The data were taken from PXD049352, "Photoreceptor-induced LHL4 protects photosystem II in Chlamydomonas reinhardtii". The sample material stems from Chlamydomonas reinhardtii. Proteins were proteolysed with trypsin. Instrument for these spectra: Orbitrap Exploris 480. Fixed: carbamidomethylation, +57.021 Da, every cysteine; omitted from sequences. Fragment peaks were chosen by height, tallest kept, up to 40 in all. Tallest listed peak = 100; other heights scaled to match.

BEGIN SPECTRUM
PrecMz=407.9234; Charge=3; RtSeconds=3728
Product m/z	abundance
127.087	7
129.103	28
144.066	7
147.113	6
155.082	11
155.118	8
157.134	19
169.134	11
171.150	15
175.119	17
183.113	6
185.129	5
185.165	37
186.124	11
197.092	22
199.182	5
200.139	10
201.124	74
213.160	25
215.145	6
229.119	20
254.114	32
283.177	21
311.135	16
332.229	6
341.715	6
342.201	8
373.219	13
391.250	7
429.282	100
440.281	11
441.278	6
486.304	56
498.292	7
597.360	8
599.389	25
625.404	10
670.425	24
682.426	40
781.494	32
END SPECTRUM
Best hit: N(deam)ILVVGPVPGKK 0.98
Chemical formula: C57H100N14O15; Calculated mass: 1220.7493 Da; Backbone bonds with an ion: 8 of 11; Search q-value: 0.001; Organism: Chlamydomonas reinhardtii; Precursor neutral mass: 1220.748 Da
Assigned peaks:
429.282: y4
201.124: a2
682.426: y7
185.165: LV-CO internal
781.494: y8
129.103: y1-H2O
213.160: LV internal
283.177: PGK internal
229.119: b2
186.124: GK internal
155.082: GP internal
625.404: y6
597.360: b6
342.201: b3
391.250: y8++
127.087: GP-CO internal
332.229: y3
147.113: y1
341.715: y7++
215.145: y4++